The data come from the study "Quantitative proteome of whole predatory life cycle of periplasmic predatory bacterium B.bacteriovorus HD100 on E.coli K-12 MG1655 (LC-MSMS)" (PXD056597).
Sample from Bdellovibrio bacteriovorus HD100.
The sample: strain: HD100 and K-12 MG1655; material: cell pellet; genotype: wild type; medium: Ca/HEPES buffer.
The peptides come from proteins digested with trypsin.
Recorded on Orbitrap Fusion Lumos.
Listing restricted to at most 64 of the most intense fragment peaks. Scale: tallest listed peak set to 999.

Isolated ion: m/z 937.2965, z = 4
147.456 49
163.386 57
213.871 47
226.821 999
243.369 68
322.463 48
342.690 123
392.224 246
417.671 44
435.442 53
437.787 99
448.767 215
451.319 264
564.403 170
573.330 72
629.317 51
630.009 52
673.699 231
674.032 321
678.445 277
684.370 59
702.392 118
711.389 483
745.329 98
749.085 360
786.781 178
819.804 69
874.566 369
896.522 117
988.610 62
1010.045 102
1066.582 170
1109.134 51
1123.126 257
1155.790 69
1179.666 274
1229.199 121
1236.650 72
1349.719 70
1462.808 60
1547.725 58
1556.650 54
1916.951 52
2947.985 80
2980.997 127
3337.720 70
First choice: [TMTpro]-QHNVLPYK[TMTpro]EDADLLIVLTSNPVNLK[TMTpro]
Probability: 98%
Alternatives: none close
PTMs: a TMTpro tag on the N-terminus, a TMTpro tag on K8 and a TMTpro tag on K25
Error: -0.8 ppm
Explained intensity: 65%
Source protein: protein-secreting ATPase (Bd1596, Q6MMN0)
Position in protein: 87-111
Assignments:
b3^2 342.690
b4^2 392.224
y5^2 437.787
b5^2 448.767
y1 451.319
y2 564.403
b9^3 573.330
b12^3 673.699
b12^3 iso1 674.032
y3 678.445
b3 684.370
b13^3 711.389
b14^3 749.085
b15^3 786.781
b16^3 819.804
y5 874.566
b5 896.522
y6 988.610
b12^2 1010.045
b13^2 1066.582
b14^2 1123.126
b15^2 1179.666
b16^2 1229.199